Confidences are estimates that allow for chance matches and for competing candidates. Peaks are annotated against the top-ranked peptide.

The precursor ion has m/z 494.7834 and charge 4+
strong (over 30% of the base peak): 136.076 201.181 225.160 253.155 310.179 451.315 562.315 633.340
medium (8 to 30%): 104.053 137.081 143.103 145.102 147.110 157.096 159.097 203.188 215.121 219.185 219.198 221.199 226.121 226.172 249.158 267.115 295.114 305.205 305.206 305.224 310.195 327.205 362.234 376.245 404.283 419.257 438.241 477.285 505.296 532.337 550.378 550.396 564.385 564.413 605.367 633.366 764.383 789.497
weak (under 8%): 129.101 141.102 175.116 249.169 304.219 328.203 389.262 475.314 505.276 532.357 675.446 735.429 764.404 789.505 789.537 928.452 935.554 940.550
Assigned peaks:
451.32  y1
564.41  y2
789.51  y4
376.25  b1
505.30  b2
562.32  b3
633.34  b4
764.38  b5
675.45  y3-17
477.29  a2
104.05  M immonium
136.08  Y immonium
137.08  Y immonium isotope
Sequence: (itraq8)-AEGAMYLFPQIK(itraq8)
Confidence: secure, 99%
Not ruled out: none
Elemental formula: C78[13C]14H146N20[15N]2O23S | Bond coverage: 8 of 11 | Order not fixed by the main ion series: Y6-F8, P9-Q10

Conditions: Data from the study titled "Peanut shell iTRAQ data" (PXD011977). Organism: Arachis hypogaea. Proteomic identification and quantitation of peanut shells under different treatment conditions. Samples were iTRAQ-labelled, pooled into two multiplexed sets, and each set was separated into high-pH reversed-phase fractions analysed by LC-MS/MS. The sample: run type: fraction series; material: shell; extract: high-pH reversed-phase peptide fraction; itraq channels: mixed treatment conditions. Enzyme used for proteolysis: trypsin. Data were collected on TripleTOF 5600.